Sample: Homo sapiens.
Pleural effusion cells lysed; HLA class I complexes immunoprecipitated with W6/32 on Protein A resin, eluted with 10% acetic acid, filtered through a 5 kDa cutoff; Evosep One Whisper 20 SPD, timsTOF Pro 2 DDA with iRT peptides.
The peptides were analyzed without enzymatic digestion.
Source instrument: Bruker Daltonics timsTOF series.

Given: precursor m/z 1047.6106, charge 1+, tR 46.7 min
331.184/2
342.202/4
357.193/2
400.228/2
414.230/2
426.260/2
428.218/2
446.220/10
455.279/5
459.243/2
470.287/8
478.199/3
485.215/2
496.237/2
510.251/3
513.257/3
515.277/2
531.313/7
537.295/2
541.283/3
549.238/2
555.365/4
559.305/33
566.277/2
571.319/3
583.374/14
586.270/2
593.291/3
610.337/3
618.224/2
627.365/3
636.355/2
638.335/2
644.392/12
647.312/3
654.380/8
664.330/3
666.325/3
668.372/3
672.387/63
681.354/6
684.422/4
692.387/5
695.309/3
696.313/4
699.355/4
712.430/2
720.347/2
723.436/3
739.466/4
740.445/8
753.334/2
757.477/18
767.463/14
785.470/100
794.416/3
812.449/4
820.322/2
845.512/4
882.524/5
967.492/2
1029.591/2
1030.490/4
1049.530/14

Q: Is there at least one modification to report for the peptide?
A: Modifications to report: none.

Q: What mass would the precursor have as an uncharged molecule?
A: 1046.603 Da, which is the difference m/z − 1.00728 multiplied by 1.

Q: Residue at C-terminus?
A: Phenylalanine (F)

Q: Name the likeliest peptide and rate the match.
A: TTKDIILPF (prob. 0.99)

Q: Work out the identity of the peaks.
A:
ion	m/z
DII internal	342.202
b(4)	446.220
DIIL internal	455.279
KDII internal	470.287
a(5)	531.313
b(5)	559.305
a(6)	644.392
b(6)-H2O	654.380
b(6)	672.387
a(7)	757.477
b(7)-H2O	767.463
b(7)	785.470
y(7)	845.512
b(8)	882.524
prec-H2O	1029.591

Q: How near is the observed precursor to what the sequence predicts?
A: Calc. m/z 1047.6085, error +2.0 ppm.

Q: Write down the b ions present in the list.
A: b4, b5, b6, b7 and b8.

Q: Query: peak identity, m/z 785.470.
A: The ion observed at m/z 785.470 is b(7). It represents the first 7 residues (TTKDIIL), charge 1+.

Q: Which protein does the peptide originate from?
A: AP-2 complex subunit mu (AP2M1, Q96CW1), residues 279 to 287.